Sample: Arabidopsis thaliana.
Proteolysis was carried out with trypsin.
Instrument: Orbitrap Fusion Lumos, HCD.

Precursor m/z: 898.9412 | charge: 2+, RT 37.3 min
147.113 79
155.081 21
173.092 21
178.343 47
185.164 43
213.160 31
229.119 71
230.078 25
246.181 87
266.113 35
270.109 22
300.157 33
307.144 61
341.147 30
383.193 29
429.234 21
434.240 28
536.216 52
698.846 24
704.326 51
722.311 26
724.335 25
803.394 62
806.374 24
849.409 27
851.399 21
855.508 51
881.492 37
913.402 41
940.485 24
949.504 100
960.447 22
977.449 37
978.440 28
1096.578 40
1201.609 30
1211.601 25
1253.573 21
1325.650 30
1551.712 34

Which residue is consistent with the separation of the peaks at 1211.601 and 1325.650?
Measured gap 114.049 versus residue mass 114.043: a match to asparagine (N).

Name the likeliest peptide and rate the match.
LDATANDFPKDTFDVK
Probability correct: 0.99
Also possible: none

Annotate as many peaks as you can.
949.504 is y(8) | 246.181 is y(2) | 147.113 is y(1) | 229.119 is b(2) | 704.326 is int PKDTFD | 1096.578 is y(9) | 1551.712 is b(14) | 300.157 is b(3) | 1325.650 is y(11) | 383.193 is b(4)-H2O | 1211.601 is y(10) | 698.846 is y(12)^2+

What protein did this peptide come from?
Protein disulfide isomerase-like 1-1 (PDIL1-1, Q9XI01), residues 432 to 447; number of other genes with the same peptide: 3.

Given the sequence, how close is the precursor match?
Theoretical m/z 898.9387; mass error +2.8 ppm.

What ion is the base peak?
The peak at m/z 949.504 belongs to y(8), i.e. the last 8 residues (PKDTFDVK), charge 1+.

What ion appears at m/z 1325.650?
m/z 1325.650 is due to y(11), that is, the last 11 residues (NDFPKDTFDVK), charge 1+.